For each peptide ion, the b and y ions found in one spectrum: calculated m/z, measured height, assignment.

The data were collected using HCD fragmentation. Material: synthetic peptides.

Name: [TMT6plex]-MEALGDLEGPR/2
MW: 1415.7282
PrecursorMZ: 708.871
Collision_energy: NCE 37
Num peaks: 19
175.12 16 y1
272.17 9 y2
329.19 84 y3
361.21 25 b1
458.24 5 y4
490.25 40 b2
561.29 39 b3
571.32 90 y5
674.37 20 b4
686.35 4 y6
731.40 10 b5
743.37 13 y7
846.42 100 b6
856.45 10 y8
927.49 23 y9
959.51 18 b7
1056.53 20 y10
1088.55 21 b8
1145.57 8 b9

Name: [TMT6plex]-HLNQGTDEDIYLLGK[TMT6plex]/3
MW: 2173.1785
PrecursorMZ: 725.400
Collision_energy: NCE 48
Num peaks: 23
184.12 2 b1++
240.66 2 b2++
297.68 19 b3++
361.71 16 b4++
367.23 87 b1
376.28 21 y1
390.22 18 b5++
433.30 100 y2
440.75 3 b6++
480.31 42 b2
498.26 10 b7++
546.38 46 y3
562.78 2 b8++
594.36 36 b3
620.29 5 b9++
659.47 13 y4
722.41 15 b4
779.44 8 b5
822.53 5 y5
880.48 2 b6
995.51 5 b7
1124.55 2 b8
1239.58 12 b9

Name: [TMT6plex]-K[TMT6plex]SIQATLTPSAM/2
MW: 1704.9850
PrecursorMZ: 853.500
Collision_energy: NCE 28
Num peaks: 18
150.06 2 y1
221.10 3 y2
308.13 3 y3
405.18 54 y4
506.23 12 y5
544.35 19 b6++
587.43 3 b1
600.89 34 b7++
651.41 100 b8++
674.46 1 b2
743.46 12 b10++
778.97 10 b11++
787.54 2 b3
915.60 3 b4
986.64 3 b5
1087.69 4 b6
1200.77 7 b7
1301.82 18 b8

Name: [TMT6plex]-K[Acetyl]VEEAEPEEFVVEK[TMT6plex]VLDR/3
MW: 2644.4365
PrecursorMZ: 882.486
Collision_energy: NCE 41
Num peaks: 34
175.12 82 y1
290.15 10 y2
314.70 4 b3++
379.22 7 b4++
400.28 100 b1
403.23 8 y3
414.74 3 b5++
430.28 14 y5++
479.26 2 b6++
494.80 4 y6++
499.34 43 b2
502.30 10 y4
544.34 7 y7++
593.87 6 y8++
628.39 43 b3
667.41 9 y9++
731.93 7 y10++
757.43 63 b4
796.45 2 y11++
828.47 56 b5
844.97 23 y12++
859.56 11 y5
957.51 83 b6
988.60 13 y6
1087.67 18 y7
1178.66 2 b16++
1183.60 5 b8
1186.74 12 y8
1236.17 3 b17++
1312.65 6 b9
1333.80 8 y9
1459.72 2 b10
1462.85 4 y10
1688.94 8 y12

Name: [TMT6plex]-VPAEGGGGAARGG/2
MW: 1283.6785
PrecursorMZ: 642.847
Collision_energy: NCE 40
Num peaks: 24
133.06 2 y2
273.14 1 y7++
289.16 3 y3
329.24 81 b1
360.20 3 y4
426.29 2 b2
431.24 2 y5
478.73 3 y12++
488.26 3 y6
497.33 4 b3
545.28 3 y7
576.82 3 b11++
602.30 4 y8
626.37 6 b4
659.32 31 y9
683.39 1 b5
740.41 1 b6
788.36 9 y10
797.44 2 b7
854.46 7 b8
859.40 10 y11
925.49 4 b9
956.45 100 y12
996.53 2 b10